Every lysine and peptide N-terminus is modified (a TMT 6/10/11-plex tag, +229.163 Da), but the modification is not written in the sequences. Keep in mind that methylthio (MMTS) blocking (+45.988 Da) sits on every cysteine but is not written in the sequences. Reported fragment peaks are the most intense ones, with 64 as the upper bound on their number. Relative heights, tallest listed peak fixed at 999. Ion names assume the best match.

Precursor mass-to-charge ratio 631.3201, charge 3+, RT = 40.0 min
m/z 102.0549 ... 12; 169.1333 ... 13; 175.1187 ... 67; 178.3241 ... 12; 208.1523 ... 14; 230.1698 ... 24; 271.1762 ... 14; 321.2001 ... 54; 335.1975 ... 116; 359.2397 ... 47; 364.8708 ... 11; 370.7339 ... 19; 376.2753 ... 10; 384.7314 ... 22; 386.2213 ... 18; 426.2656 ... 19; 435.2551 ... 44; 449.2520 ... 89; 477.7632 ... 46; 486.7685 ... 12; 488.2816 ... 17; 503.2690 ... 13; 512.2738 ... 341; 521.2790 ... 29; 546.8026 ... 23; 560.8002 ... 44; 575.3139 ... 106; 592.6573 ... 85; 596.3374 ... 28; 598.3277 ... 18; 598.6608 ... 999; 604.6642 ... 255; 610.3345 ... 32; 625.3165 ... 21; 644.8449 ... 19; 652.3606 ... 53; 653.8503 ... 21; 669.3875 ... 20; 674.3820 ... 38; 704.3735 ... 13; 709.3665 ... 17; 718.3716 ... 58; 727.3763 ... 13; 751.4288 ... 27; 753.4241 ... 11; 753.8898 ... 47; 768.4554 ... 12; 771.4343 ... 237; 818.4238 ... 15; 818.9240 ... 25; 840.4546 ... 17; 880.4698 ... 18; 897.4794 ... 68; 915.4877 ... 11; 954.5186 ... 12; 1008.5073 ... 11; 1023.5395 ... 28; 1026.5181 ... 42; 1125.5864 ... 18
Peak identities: {"y1": 175.12, "y3": 359.24, "y4": 488.28, "y5": 575.31, "y6": 674.38, "y7": 771.43, "y7^2+": 386.22, "b4": 669.39, "b4^2+": 335.20, "b5": 768.46, "b5^2+": 384.73, "b6^2+": 449.25, "b7": 954.52, "b7^2+": 477.76, "y2-NH3": 271.18, "y7-H2O": 753.42, "y8-H3PO4": 840.45, "y9-H3PO4": 897.48, "y10-H3PO4": 1026.52, "y11-H3PO4": 1125.59, "b2-NH3": 426.27, "b4-NH3": 652.36, "b5-NH3": 751.43, "b6-NH3": 880.47, "b8-H3PO4": 1023.54, "b8-H3PO4^2+": 512.27, "b9-H3PO4^2+": 560.80, "b10-H3PO4^2+": 610.33, "b11-H3PO4^2+": 653.85, "b12-H3PO4^2+": 718.37, "b13-H3PO4^2+": 753.89, "p-H3PO4^3+": 598.66, "p-H2O^3+": 625.32, "immonium E": 102.05, "whole tag": 230.17}
Top hit: RGPEVEGS[+79.9663]PVSEALR, firm
Modifications: phosphorylation on S8 | Error: -1.0 ppm | Explained intensity: 78% | Bond coverage: 10 of 14 | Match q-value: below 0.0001

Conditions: The analysed material came from Mus musculus. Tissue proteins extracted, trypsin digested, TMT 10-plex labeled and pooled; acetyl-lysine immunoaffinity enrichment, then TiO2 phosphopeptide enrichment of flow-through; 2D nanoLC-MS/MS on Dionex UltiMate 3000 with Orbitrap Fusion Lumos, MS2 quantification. Enzyme used for proteolysis: trypsin. Acquired on Orbitrap Fusion Lumos.